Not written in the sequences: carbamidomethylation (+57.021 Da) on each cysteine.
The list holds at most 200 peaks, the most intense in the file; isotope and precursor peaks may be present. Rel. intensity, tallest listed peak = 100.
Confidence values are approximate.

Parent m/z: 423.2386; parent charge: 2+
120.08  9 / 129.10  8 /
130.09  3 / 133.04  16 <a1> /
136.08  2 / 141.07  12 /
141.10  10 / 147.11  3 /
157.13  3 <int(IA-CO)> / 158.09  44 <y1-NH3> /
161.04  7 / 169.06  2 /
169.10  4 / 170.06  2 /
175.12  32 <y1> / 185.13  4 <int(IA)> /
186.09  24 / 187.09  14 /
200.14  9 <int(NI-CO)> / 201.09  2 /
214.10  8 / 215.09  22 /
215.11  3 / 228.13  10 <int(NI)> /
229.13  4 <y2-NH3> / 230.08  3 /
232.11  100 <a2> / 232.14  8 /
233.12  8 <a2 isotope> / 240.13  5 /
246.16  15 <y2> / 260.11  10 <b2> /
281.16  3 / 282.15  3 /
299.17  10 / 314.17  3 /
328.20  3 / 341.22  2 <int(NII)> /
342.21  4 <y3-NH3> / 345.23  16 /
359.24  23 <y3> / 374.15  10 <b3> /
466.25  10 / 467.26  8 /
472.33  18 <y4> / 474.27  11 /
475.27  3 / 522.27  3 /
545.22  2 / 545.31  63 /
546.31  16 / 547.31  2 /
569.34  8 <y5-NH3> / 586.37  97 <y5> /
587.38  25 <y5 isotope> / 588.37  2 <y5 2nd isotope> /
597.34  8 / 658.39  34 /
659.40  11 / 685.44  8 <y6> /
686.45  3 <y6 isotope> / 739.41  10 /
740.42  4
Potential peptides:
- CVNIIAR	0.99
Error: +4.4 ppm | Protein match: Glutamate decarboxylase 2 (GAD2, Q42472) | Protein's organism: Arabidopsis thaliana | Measured neutral mass: 844.463 Da | Residues whose order the peaks leave open: none

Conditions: Species of origin: Arabidopsis thaliana. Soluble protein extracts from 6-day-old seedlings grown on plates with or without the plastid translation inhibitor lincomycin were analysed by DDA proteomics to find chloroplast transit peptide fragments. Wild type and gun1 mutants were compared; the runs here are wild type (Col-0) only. Experimental condition: strain: Col-0; genotype: wild type; material: seedlings (cotyledons); treatment: lincomycin; time: 6 days after sowing; extract: soluble protein fraction. Digestion protease: trypsin. Acquisition was done on Q Exactive.